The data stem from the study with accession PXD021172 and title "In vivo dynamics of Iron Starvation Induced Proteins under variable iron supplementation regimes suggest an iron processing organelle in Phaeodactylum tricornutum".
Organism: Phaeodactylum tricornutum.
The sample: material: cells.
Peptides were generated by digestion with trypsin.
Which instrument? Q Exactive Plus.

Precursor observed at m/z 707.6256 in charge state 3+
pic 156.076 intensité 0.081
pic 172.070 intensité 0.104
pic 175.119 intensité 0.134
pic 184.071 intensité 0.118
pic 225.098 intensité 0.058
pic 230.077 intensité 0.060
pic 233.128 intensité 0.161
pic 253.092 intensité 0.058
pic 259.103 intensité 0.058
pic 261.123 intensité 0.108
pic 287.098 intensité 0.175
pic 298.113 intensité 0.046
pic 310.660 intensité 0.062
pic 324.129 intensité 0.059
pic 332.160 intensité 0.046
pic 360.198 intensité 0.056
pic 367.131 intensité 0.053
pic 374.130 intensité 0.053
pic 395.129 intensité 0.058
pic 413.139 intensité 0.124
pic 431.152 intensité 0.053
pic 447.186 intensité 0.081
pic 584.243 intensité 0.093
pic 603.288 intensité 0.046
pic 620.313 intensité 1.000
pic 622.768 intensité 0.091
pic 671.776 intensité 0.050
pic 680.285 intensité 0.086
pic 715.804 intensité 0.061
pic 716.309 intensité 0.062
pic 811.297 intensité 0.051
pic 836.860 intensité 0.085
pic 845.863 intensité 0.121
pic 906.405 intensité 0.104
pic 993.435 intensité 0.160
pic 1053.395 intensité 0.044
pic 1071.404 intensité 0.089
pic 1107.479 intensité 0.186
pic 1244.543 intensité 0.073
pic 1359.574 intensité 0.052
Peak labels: int(GGG) = 172.070; y1 = 175.119; b3-18 = 184.071; int(N[+0.9840]H-28) = 225.098; int(GGD) = 230.077; int(PY-28) = 233.128; int(N[+0.9840]H) = 253.092; b4 = 259.103; int(PY) = 261.123; int(GGGD) = 287.098; b5-18 = 298.113; y5(2+) = 310.660; int(AN[+0.9840]H) = 324.129; int(PYA) = 332.160; y3 = 360.198; b6-18 = 413.139; b6 = 431.152; int(DPYA) = 447.186; int(PYAN[+0.9840]H) = 584.243; y5-17 = 603.288; y5 = 620.313; y12(2+) = 622.768; y13-17(2+) = 671.776; y13(2+) = 680.285; y14(2+) = 715.804; y14(2+) isotope = 716.309; y16-18(2+) = 836.860; y16(2+) = 845.863; y9 = 906.405; y10 = 993.435; y11 = 1107.479; y12 = 1244.543; y13 = 1359.574
Putative peptide: GSGGGDPYAN[+0.9840]HNSGGGDPYANR
Confidence in the match: high, 99%
Other contenders: nothing close
Chemical formula: C86H121N29O35; Calculated monoisotopic mass: 2119.8580 Da; Bonds covered: 11 of 21; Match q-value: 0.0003; Protein match: Uncharacterized protein (PTTT1_LOCUS5717, A0A8J9SW73); Species: Phaeodactylum tricornutum